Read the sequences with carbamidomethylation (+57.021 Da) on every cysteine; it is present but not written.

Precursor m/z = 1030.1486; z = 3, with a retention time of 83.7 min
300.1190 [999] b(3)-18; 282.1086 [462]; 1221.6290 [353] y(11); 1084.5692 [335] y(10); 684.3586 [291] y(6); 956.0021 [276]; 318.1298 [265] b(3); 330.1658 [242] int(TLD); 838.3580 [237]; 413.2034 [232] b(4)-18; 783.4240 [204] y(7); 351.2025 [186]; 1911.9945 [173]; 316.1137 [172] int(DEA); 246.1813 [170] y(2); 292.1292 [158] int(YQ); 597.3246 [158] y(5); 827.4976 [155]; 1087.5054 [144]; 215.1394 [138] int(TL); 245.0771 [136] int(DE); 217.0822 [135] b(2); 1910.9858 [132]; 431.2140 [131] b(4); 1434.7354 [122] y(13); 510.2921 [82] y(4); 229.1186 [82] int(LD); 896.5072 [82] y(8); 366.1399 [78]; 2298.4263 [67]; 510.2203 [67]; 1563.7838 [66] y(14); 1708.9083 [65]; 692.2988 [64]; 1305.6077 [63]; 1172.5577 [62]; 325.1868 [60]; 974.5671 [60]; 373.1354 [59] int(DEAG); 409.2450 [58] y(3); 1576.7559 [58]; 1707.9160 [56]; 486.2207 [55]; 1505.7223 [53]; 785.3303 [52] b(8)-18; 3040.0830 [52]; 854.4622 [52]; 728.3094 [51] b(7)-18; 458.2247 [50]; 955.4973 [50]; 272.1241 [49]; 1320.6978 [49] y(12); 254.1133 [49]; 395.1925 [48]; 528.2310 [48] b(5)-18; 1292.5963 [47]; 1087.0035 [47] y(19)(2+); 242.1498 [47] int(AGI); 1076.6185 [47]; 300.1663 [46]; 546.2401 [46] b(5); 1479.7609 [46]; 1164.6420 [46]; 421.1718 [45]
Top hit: DTTLDEAGIYQCSAENVHGMIVSSTYVK [99%]
Chemical formula: C131H206N34O48S2; Calculated mass: 3087.4165 Da; Share of listed intensity explained: 61%; Bond coverage: 17 of 27; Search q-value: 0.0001; Observed mass: 3087.424 Da

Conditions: Proteins were subjected to digestion with trypsin. What were the spectra measured on? Q Exactive.